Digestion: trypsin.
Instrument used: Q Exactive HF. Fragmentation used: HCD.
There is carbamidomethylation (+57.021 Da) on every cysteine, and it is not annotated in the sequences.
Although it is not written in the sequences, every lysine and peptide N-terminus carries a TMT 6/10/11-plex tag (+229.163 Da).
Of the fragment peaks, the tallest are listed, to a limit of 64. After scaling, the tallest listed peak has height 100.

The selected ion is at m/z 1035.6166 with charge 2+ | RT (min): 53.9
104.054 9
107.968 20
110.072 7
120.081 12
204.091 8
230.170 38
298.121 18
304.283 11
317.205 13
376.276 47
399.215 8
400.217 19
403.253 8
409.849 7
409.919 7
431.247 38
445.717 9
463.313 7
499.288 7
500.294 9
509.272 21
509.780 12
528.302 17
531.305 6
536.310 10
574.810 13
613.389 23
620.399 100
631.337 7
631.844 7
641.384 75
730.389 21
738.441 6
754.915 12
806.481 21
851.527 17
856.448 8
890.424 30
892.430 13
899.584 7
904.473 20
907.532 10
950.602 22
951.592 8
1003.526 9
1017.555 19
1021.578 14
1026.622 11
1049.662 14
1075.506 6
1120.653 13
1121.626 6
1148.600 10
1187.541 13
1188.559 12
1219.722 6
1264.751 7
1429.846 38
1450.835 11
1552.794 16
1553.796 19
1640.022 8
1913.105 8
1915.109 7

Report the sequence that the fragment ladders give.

The precursor sits at m/z 1035.6166 with charge 2+, so the neutral mass is 2069.219 Da.

From the C-terminus, the y series, with water plus one proton (19.018) as its origin:
y1 376.276: +357.258 = K(+229.16)
y3 620.399: +244.123 = possibly F + P, or L/I + M
y4 806.481: +186.082 = W
y5 907.532: +101.051 = T
y6 1021.578: +114.046 = N
y7 1120.653: +99.075 = V
y8 1219.722: +99.069 = V
y10 1429.846: +210.124 = possibly L/I + P
The whole peptide (MH+) lies 640.38 above the last y ion, matching a gap (residues unknown)

b series, reading in from the N-terminus, initial value a proton (1.007):
b1 317.205: +316.198 = S with the terminal +229.16
b2 431.247: +114.042 = N
b3 528.302: +97.055 = P
b4 641.384: +113.082 = L/I
b5 738.441: +97.057 = P
b6 851.527: +113.086 = L/I
b7 950.602: +99.075 = V
b8 1049.662: +99.060 = V
b10 1264.751: +215.089 = possibly N + T, or Q + S
b11 1450.835: +186.084 = W
MH+ minus water minus the last b ion: 601.38 = a gap (residues unknown)

These steps get as far as SNPLPLVVNTW[244.123 Da]K, leaving the gaps open. L is written for L/I.

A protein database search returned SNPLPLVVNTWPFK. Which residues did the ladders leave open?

244.123 = PF (calculated 244.121)
The whole peptide comes to 2069.208 Da, against 2069.219 measured.

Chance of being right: 0.99
Assigned peaks:
620.399,y3
641.384,b4
376.276,y1
1429.846,y10
431.247,b2
230.170,intact tag
613.389,a4
950.602,b7
806.481,y4
528.302,b3
851.527,b6
1049.662,b8
1021.578,y6
1120.653,y7
317.205,b1
120.081,immonium F
1450.835,b11
1026.622,p-18(2+)
907.532,y5
403.253,a2
1264.751,b10
1219.722,y8
738.441,b5